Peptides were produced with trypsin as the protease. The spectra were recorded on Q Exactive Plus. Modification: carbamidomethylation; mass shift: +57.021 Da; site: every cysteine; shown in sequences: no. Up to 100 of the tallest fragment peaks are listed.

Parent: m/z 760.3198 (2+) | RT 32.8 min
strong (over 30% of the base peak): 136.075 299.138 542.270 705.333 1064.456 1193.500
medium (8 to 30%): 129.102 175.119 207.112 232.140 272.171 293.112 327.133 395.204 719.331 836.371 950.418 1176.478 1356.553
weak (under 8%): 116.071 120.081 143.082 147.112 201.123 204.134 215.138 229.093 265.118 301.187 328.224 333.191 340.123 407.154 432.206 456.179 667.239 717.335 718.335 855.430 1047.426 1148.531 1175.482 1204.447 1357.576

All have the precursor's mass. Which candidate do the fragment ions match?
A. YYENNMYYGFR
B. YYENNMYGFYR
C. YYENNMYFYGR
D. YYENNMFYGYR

Answer: C

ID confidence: confident, 99%
Peak labels:
m/z 120.081: imm F
m/z 136.075: imm Y
m/z 175.119: y1
m/z 229.093: NN internal
m/z 232.140: y2
m/z 265.118: YE-CO internal
m/z 293.112: YE internal
m/z 299.138: a2
m/z 327.133: b2
m/z 395.204: y3
m/z 407.154: YEN internal
m/z 456.179: b3
m/z 542.270: y4
m/z 667.239: b5-NH3
m/z 705.333: y5
m/z 836.371: y6
m/z 950.418: y7
m/z 1047.426: y8-NH3
m/z 1064.456: y8
m/z 1175.482: y9-H2O
m/z 1176.478: y9-NH3
m/z 1193.500: y9
m/z 1356.553: y10